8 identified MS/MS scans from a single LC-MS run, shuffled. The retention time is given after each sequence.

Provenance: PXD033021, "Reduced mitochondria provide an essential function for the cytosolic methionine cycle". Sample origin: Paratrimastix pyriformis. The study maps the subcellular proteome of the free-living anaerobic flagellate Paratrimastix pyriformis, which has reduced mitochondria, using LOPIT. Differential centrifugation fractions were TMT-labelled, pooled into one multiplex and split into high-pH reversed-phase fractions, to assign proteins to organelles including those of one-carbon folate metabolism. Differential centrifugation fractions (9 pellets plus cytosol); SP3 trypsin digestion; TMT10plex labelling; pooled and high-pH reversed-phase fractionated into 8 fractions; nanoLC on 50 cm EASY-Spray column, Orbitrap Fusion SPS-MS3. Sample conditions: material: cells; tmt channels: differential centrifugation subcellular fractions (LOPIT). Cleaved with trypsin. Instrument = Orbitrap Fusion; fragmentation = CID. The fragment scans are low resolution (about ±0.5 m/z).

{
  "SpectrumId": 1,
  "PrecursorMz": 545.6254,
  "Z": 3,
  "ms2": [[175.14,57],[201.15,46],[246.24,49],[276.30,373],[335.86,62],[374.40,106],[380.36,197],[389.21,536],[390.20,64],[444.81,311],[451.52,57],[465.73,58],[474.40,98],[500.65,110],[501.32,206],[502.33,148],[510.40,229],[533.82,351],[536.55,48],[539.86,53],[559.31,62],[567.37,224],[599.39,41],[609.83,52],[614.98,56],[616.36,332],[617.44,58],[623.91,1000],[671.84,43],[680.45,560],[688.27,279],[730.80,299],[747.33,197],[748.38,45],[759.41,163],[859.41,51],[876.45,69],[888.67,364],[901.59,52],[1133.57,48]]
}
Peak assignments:
  175.14 y_1
  276.30 y_2
  389.21 y_3
  502.33 y_4
  616.36 y_5
  747.33 y_6
  374.40 y_6^2
  876.45 y_7
  474.40 y_8^2
  559.31 b_3
  688.27 b_4
  759.41 b_5
  380.36 b_5^2
  444.81 b_6^2
  510.40 b_7^2
  1133.57 b_8
  567.37 b_8^2
  623.91 b_9^2
  680.45 b_10^2
  730.80 b_11^2
  599.39 y_5-NH3
  859.41 y_7-NH3
  501.32 b_7-H2O^2
  614.98 b_9-H2O^2
  539.86 parent-H2O^3
  390.20 y_3+i
  617.44 y_5+i
  748.38 y_6+i
Assignment: (+229.16)-DLTEAEMNILTR [firm, 99%]
Elution time: 115.1 minutes

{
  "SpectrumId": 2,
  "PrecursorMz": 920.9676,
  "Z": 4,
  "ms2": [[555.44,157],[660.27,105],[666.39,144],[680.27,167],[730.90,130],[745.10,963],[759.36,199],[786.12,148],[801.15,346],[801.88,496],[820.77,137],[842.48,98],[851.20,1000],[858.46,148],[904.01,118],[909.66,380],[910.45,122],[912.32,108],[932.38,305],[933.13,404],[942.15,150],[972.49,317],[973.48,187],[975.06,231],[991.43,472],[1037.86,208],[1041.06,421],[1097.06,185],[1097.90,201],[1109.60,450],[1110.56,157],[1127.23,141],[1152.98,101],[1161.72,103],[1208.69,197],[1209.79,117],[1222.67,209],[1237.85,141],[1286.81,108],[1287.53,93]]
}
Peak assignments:
  660.27 y_5
  759.36 y_6
  858.46 y_7
  972.49 y_8
  1109.60 y_9
  555.44 y_9^2
  1208.69 y_10
  909.66 y_17^2
  991.43 y_18^2
  1097.06 y_20^2
  1161.72 y_21^2
  820.77 y_22^3
  1222.67 b_8
  680.27 b_9^2
  745.10 b_10^2
  851.20 b_12^2
  932.38 b_13^2
  1037.86 b_15^2
  1286.81 b_21^2
  904.01 b_22^3
  942.15 b_23^3
  975.06 b_24^3
  1127.23 b_28^3
  973.48 y_8+i
  1110.56 y_9+i
  1209.79 y_10+i
Assignment: (+229.16)-NNVC(+57.02)YLNDHEIVYPIAGTAVVHNVVNNEQR [firm, 99%]
Elution time: 107.2 minutes

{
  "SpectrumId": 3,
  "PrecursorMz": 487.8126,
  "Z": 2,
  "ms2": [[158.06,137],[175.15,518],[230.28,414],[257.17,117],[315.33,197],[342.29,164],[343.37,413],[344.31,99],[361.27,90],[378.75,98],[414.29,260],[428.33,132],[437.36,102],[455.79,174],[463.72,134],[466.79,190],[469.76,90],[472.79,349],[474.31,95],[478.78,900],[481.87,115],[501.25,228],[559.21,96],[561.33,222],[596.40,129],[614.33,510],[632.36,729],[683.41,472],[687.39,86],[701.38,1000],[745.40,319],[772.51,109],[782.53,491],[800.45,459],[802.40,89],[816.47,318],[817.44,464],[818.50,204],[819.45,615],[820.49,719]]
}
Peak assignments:
  175.15 y_1
  361.27 y_3
  474.31 y_4
  561.33 y_5
  632.36 y_6
  343.37 b_1
  414.29 b_2
  501.25 b_3
  614.33 b_4
  701.38 b_5
  800.45 b_6
  158.06 y_1-NH3
  257.17 y_2-NH3
  596.40 b_4-H2O
  683.41 b_5-H2O
  782.53 b_6-H2O
  315.33 a_1
  772.51 a_6
  478.78 parent-H2O^2
Assignment: (+229.16)-LASLSVR [firm, 99%]
Elution time: 77.1 minutes

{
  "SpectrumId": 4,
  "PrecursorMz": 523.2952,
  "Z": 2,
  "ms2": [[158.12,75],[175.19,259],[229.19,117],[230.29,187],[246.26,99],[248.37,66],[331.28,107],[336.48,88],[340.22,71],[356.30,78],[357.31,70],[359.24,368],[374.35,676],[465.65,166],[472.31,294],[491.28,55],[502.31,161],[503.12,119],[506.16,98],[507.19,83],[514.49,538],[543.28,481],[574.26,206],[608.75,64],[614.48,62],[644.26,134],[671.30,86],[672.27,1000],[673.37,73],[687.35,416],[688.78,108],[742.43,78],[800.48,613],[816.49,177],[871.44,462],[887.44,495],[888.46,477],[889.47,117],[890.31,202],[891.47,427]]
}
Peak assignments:
  175.19 y_1
  246.26 y_2
  374.35 y_3
  574.26 y_5
  687.35 y_6
  359.24 b_1
  472.31 b_2
  543.28 b_3
  672.27 b_4
  800.48 b_5
  871.44 b_6
  158.12 y_1-NH3
  229.19 y_2-NH3
  356.30 y_3-H2O
  331.28 a_1
  514.49 parent-H2O^2
  673.37 b_4+i
Assignment: (+229.16)-ELAEQAR [firm, 99%]
Elution time: 42.0 minutes

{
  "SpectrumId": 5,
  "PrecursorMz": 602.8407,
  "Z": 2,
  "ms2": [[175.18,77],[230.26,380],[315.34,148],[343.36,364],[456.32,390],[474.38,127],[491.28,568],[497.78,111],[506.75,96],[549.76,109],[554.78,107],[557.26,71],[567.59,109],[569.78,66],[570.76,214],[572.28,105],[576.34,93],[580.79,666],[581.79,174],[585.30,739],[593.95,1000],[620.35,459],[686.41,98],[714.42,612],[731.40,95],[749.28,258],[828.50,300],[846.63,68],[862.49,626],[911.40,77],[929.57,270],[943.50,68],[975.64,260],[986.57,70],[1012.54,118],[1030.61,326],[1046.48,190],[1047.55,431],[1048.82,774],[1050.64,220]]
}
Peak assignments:
  175.18 y_1
  491.28 y_4
  620.35 y_5
  749.28 y_6
  862.49 y_7
  343.36 b_1
  456.32 b_2
  585.30 b_3
  714.42 b_4
  828.50 b_5
  929.57 b_6
  1030.61 b_7
  731.40 y_6-H2O
  911.40 b_6-H2O
  1012.54 b_7-H2O
  315.34 a_1
  593.95 parent-H2O^2
Assignment: (+229.16)-LLEENTTR [firm, 99%]
Elution time: 62.7 minutes

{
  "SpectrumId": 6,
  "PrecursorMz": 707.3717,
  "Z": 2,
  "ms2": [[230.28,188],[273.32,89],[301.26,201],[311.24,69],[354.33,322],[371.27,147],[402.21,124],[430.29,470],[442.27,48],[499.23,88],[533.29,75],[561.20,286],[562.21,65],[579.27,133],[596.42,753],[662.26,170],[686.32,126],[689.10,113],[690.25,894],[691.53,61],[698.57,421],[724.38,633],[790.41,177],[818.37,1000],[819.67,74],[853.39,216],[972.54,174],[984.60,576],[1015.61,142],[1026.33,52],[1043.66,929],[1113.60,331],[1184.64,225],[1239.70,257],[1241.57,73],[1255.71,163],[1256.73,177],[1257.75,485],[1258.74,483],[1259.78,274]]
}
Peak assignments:
  371.27 y_3
  442.27 y_4
  499.23 y_5
  596.42 y_6
  724.38 y_7
  853.39 y_8
  984.60 y_9
  1113.60 y_10
  301.26 b_1
  430.29 b_2
  561.20 b_3
  690.25 b_4
  818.37 b_5
  972.54 b_7
  1043.66 b_8
  1239.70 b_10
  579.27 y_6-NH3
  273.32 a_1
  402.21 a_2
  533.29 a_3
  790.41 a_5
  698.57 parent-H2O^2
  562.21 b_3+i
Assignment: (+229.16)-AEMEQPGAPVR [firm, 99%]
Elution time: 59.8 minutes

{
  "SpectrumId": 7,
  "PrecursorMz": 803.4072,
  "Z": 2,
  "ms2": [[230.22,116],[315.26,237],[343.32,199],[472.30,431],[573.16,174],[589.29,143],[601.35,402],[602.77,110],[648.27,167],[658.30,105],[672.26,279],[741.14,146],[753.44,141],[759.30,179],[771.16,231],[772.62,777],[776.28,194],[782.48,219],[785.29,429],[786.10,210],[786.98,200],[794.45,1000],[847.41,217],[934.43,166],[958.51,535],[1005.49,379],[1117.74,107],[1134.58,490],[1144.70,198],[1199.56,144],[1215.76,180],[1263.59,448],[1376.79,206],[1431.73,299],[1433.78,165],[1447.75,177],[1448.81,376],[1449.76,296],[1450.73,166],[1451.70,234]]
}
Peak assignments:
  648.27 y_5
  776.28 y_6
  847.41 y_7
  934.43 y_8
  1005.49 y_9
  1134.58 y_10
  1263.59 y_11
  343.32 b_1
  472.30 b_2
  601.35 b_3
  672.26 b_4
  958.51 b_7
  1144.70 b_8
  1215.76 b_9
  1431.73 b_11
  315.26 a_1
  759.30 b_5 or y_6-NH3
  794.45 parent-H2O^2
Assignment: (+229.16)-LEEASAQWASER [firm, 99%]
Elution time: 84.5 minutes

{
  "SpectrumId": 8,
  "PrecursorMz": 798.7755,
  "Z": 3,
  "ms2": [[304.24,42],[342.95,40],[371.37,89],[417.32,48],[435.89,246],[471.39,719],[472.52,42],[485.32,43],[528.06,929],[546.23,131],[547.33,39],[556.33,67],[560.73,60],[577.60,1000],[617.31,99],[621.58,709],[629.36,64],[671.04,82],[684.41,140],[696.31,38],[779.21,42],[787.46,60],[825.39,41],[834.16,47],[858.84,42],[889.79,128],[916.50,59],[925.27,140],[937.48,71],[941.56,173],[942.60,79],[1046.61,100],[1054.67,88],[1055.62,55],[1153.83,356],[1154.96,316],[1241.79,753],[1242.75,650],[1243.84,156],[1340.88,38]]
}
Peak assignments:
  304.24 y_2
  417.32 y_3
  546.23 y_4
  617.31 y_5
  916.50 y_8
  1241.79 y_11
  621.58 y_11^2
  1340.88 y_12
  671.04 y_12^2
  485.32 b_3
  556.33 b_4
  684.41 b_5
  371.37 b_6^2
  435.89 b_7^2
  941.56 b_8
  471.39 b_8^2
  1054.67 b_9
  528.06 b_9^2
  1153.83 b_10
  577.60 b_10^2
  889.79 b_16^2
  925.27 b_17^2
  547.33 y_4+i
  942.60 b_8+i
  1055.62 b_9+i
  1154.96 b_10+i
  1242.75 y_11+i
Assignment: (+229.16)-AIAAQGEALVPEVDALAELER [firm, 99%]
Elution time: 148.6 minutes